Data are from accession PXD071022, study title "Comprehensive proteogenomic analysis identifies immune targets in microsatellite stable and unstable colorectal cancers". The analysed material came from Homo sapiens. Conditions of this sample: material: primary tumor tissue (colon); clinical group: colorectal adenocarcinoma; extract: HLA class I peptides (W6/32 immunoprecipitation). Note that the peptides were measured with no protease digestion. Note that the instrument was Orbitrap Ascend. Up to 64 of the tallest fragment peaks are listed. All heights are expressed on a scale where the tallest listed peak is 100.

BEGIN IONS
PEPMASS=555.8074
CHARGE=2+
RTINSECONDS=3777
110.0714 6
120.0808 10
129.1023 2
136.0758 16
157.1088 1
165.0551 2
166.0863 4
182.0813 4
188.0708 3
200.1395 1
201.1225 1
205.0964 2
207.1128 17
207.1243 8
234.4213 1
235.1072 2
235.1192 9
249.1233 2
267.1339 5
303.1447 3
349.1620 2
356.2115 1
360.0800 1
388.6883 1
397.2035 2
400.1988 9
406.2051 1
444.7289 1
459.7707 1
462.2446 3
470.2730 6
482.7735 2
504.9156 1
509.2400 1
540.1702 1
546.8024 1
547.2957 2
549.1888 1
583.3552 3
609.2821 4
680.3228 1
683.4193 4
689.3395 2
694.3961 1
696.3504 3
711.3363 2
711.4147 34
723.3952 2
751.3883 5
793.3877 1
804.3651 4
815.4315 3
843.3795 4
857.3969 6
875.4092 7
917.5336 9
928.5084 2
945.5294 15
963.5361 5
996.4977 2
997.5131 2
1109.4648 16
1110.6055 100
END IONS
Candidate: RAIELQPHF 99%
Modifications: none | Elemental formula: C51H79N15O13 | Monoisotopic mass: 1109.5982 Da | Precursor error: +1.9 ppm | Backbone bonds with an ion: 5 of 8 | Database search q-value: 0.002 | Protein match: UDP-N-acetylglucosamine--peptide N-acetylglucosaminyltransferase 110 kDa subunit (OGT, O15294)
Ions assigned: 110.0714 = H immonium | 120.0808 = F immonium | 166.0863 = y1 | 303.1447 = y2 | 356.2115 = b6 2+ | 400.1988 = y3 | 470.2730 = b4 | 546.8024 = precursor-H2O 2+ | 547.2957 = precursor-NH3 2+ | 583.3552 = b5 | 683.4193 = a6 | 711.4147 = b6 | 917.5336 = a8 | 928.5084 = b8-NH3 | 945.5294 = b8 | 1110.6055 = precursor